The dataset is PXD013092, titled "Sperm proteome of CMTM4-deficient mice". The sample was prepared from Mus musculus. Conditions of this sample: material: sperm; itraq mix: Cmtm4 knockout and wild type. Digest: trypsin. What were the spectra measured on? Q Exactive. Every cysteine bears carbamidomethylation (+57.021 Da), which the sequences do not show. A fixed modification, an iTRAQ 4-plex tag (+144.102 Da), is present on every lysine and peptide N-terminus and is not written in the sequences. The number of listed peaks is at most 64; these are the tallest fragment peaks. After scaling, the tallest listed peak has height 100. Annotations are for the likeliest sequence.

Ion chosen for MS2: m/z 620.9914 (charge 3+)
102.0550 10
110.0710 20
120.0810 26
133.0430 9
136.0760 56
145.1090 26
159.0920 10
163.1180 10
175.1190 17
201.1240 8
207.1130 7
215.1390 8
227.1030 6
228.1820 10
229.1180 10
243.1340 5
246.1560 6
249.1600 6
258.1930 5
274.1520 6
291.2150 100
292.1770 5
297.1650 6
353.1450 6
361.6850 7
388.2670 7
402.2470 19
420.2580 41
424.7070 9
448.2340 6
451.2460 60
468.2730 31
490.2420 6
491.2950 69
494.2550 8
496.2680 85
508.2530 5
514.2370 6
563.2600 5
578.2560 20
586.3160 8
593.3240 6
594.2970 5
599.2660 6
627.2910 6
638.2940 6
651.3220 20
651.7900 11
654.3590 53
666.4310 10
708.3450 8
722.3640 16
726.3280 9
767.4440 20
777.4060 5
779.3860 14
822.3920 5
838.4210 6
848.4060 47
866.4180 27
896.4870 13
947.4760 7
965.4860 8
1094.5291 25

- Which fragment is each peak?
  y1: 291.2150
y2: 420.2580
y3: 491.2950
y4: 654.3590
y5: 767.4440
y6: 896.4870
b1: 292.1770
b3: 496.2680
b4: 593.3240
b5: 722.3640
b6: 779.3860
b7: 866.4180
b8: 965.4860
b9: 1094.5291
y2-H2O: 402.2470
b7-H2O: 848.4060
b8-H2O: 947.4760
a3: 468.2730
a7: 838.4210
int(VE-CO): 201.1240
int(EL-CO): 215.1390
int(PE): 227.1030
int(VE): 229.1180
int(EL): 243.1340
int(PEGSVE): 599.2660
immonium E: 102.0550
immonium F: 120.0810
immonium Y: 136.0760
whole tag: 145.1090

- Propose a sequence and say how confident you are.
  FGFPEGSVELYAEK
Certainty: 99%
Alternatives: nothing close

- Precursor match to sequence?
  The theoretical m/z is 620.9922, which gives an error of -1.4 ppm.

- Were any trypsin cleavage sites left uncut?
  It has none.